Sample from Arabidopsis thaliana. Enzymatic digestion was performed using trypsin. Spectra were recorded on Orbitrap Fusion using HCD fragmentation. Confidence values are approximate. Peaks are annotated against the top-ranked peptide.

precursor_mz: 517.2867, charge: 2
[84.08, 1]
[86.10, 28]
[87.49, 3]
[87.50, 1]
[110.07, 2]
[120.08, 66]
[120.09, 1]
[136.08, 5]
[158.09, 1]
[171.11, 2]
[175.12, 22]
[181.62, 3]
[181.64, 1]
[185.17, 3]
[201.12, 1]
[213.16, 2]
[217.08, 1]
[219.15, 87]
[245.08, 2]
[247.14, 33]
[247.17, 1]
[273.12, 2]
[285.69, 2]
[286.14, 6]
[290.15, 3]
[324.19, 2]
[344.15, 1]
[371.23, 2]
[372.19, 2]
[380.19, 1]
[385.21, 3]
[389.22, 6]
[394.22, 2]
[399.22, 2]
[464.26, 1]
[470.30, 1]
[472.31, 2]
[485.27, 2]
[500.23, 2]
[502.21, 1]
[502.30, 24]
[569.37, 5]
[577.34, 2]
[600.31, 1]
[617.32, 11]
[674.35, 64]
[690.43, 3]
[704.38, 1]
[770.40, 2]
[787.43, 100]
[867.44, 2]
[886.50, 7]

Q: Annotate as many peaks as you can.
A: 175.12 = y1 | 290.15 = y2 | 389.22 = y3 | 502.30 = y4 | 617.32 = y5 | 674.35 = y6 | 787.43 = y7 | 394.22 = y7++ | 886.50 = y8 | 247.14 = b2 | 158.09 = y1-NH3 | 273.12 = y2-NH3 | 372.19 = y3-NH3 | 485.27 = y4-NH3 | 770.40 = y7-NH3 | 219.15 = a2 | 171.11 = int. IG | 185.17 = int. VI-CO | 213.16 = int. VI | 286.14 = int. IGD | 385.21 = int. VIGD | 399.22 = int. IGDI | 86.10 = L/I immonium | 120.08 = F immonium

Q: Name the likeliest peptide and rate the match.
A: FVIGDIVDR (0.99)

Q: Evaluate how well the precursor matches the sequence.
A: Expected m/z 517.2875; deviation -1.5 ppm.